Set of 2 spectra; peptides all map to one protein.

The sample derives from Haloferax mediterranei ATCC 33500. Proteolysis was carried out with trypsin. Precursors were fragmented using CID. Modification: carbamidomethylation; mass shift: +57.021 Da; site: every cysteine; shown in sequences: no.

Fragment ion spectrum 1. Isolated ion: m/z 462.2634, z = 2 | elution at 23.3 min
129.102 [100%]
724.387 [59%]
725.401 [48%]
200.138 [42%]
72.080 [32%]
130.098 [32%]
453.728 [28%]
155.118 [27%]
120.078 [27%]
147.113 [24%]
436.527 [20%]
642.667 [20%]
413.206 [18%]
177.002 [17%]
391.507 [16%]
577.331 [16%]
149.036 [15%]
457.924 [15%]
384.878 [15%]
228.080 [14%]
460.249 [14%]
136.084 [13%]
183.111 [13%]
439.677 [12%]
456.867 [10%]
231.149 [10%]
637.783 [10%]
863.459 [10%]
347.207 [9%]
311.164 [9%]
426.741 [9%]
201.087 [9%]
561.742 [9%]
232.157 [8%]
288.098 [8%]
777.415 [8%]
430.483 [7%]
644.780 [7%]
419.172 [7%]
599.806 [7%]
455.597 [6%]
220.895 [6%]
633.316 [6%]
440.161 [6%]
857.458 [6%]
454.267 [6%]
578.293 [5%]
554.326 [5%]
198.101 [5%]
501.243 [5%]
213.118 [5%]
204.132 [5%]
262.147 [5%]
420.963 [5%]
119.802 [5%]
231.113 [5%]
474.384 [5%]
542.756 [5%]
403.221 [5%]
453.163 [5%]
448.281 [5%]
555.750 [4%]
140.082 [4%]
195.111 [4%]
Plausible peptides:
1. AKFESLTK (0.99)
Annotated peaks: 129.102 = y1-H2O, 147.113 = y1, 183.111 = b2-NH3, 200.138 = b2, 347.207 = b3, 426.741 = y7++, 448.281 = y4, 724.387 = y6, 777.415 = b7

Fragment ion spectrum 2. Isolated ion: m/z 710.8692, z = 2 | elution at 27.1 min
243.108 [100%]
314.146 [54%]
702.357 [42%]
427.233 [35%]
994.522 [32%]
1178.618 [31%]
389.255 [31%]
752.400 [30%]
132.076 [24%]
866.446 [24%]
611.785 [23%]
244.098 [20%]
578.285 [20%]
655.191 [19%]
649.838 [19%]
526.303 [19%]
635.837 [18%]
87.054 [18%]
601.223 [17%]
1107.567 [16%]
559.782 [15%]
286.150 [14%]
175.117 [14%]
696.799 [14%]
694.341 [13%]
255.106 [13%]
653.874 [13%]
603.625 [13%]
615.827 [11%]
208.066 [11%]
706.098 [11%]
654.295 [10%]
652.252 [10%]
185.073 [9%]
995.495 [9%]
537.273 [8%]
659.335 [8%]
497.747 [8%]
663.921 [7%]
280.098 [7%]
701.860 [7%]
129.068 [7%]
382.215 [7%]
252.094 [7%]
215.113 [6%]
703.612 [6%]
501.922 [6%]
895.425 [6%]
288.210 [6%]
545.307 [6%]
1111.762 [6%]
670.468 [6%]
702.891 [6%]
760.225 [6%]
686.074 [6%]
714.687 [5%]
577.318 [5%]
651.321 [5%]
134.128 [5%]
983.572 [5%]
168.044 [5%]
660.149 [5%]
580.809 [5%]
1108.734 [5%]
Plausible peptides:
1. NQAIQNPEHTIR (0.99)
Annotated peaks: 87.054 = a1, 175.117 = y1, 215.113 = a2, 243.108 = b2, 286.150 = a3, 314.146 = b3, 389.255 = y3, 427.233 = b4, 497.747 = y8++, 526.303 = y4, 537.273 = b5-H2O, 580.809 = y10-H2O++, 651.321 = b6-H2O, 701.860 = parent-H2O++, 702.357 = parent-NH3++, 752.400 = y6, 866.446 = y7, 895.425 = b8, 994.522 = y8, 1178.618 = y10

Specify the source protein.
Chaperone protein DnaK (dnaK, Q9HHB9).

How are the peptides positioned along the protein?
NQAIQNPEHTIR (58-69), AKFESLTK (277-284).

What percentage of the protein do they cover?
Coverage by residue: 20 of 625 (3%).